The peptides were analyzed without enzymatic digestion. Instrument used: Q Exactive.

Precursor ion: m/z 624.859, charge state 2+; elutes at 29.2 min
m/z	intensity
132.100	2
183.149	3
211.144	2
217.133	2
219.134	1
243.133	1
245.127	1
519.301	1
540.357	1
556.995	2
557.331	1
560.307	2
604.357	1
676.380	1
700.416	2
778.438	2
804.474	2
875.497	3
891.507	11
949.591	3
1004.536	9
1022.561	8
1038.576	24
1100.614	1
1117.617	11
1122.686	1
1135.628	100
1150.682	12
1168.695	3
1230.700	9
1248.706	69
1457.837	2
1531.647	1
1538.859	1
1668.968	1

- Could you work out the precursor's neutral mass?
  In daltons, 1247.703, from (m/z − 1.00728) × 2.

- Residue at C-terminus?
  Leucine or isoleucine, L/I.

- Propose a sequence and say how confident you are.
  1) IPFSKRKMEL (near certain, 99%)

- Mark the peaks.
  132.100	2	y_1
183.149	3	a_2
211.144	2	b_2
217.133	2	int(PF-CO)
219.134	1	n/a
243.133	1	y_2-H2O
245.127	1	int(PF)
519.301	1	int(FSKR)
540.357	1	n/a
556.995	2	n/a
557.331	1	n/a
560.307	2	n/a
604.357	1	n/a
676.380	1	y_5
700.416	2	n/a
778.438	2	n/a
804.474	2	y_6
875.497	3	n/a
891.507	11	y_7
949.591	3	n/a
1004.536	9	n/a
1022.561	8	n/a
1038.576	24	y_8
1100.614	1	n/a
1117.617	11	b_9
1122.686	1	n/a
1135.628	100	y_9
1150.682	12	n/a
1168.695	3	n/a
1230.700	9	n/a
1248.706	69	precursor
1457.837	2	n/a
1531.647	1	n/a
1538.859	1	n/a
1668.968	1	n/a

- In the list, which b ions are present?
  b2 and b9.

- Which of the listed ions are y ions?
  y1, y5, y6, y7, y8 and y9.